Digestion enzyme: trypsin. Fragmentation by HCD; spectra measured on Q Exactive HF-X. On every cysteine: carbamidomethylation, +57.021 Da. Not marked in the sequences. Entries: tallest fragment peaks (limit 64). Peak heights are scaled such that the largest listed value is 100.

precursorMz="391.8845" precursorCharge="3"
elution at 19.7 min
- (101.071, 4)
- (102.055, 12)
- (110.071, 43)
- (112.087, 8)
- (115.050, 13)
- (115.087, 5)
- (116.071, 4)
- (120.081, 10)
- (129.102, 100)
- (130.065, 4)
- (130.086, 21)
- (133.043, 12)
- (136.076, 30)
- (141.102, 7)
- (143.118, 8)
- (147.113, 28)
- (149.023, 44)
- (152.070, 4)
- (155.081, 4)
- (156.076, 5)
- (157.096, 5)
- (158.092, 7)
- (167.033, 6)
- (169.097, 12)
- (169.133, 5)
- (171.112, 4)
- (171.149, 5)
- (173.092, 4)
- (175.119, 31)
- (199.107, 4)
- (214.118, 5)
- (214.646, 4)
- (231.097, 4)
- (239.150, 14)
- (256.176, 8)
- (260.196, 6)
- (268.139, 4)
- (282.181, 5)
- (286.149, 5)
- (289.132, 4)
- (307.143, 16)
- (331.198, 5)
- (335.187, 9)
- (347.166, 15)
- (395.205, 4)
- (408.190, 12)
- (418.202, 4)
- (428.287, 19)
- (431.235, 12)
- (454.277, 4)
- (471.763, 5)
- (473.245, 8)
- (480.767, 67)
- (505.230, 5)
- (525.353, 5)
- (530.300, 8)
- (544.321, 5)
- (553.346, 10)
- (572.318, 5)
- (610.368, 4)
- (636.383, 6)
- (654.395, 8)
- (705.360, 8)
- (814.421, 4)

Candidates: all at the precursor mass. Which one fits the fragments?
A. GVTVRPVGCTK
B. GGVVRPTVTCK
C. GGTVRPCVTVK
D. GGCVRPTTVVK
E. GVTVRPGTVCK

Answer: B, GGVVRPTVTCK. For the b and y ions, the match counts are 4 for A, 9 for B, 3 for C, 3 for D and 4 for E.

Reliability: 0.99
Explained peaks: y1+ at 147.113, y2+ at 307.143, y3+ at 408.190, y6+ at 705.360, y7++ at 431.235, y8++ at 480.767, y9++ at 530.300, b2+ at 115.050, b3+ at 214.118, y1-H2O+ at 129.102, y1-NH3+ at 130.086, y2-H2O+ at 289.132, y8-H2O++ at 471.763, VRPT internal at 454.277, imm(R-NH3) at 112.087, imm(C(cam)) at 133.043